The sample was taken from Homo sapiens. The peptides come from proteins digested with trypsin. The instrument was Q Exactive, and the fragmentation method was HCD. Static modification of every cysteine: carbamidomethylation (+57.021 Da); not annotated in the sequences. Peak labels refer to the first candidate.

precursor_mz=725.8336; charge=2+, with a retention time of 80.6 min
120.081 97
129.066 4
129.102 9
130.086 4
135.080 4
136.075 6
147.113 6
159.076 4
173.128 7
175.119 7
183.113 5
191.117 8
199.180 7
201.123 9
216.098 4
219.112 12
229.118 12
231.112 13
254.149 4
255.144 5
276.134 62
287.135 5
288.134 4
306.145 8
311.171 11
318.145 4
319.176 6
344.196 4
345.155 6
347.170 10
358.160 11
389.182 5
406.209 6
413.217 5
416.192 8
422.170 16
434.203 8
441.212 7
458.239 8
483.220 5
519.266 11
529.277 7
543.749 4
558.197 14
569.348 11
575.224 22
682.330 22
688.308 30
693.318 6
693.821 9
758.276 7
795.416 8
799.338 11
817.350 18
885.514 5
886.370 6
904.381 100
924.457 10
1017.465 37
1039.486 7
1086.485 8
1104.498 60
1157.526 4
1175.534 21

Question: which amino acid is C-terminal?
K = lysine.

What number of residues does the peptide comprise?
13 residues in total.

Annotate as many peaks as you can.
120.08 imm F
129.07 b2
129.10 y1-H2O
130.09 y1-NH3
147.11 y1
159.08 int AS
173.13 int SL-CO
183.11 int SL-H2O
191.12 int AF-CO
201.12 int SL
219.11 int AF
276.13 b3
288.13 int FAS-H2O
306.15 int FAS
319.18 a4
347.17 b4
406.21 a5
416.19 b5-H2O
422.17 y3
434.20 b5
483.22 int SELH(ox)
529.28 b6-H2O
543.75 y9-H2O(2+)
558.20 y4-NH3
575.22 y4
688.31 y5
799.34 y6-H2O
817.35 y6
886.37 y7-H2O
904.38 y7
1017.47 y8
1086.49 y9-H2O
1104.50 y9
1157.53 y10-H2O
1175.53 y10

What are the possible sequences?
GAFASLSELH(ox)CDK (confidence 0.90)

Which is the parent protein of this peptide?
Hemoglobin fetal subunit beta (P02081, Bos taurus), residues 82 to 94.

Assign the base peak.
For m/z 904.381, the assignment is y7: the last 7 residues (SELHCDK), charge 1+.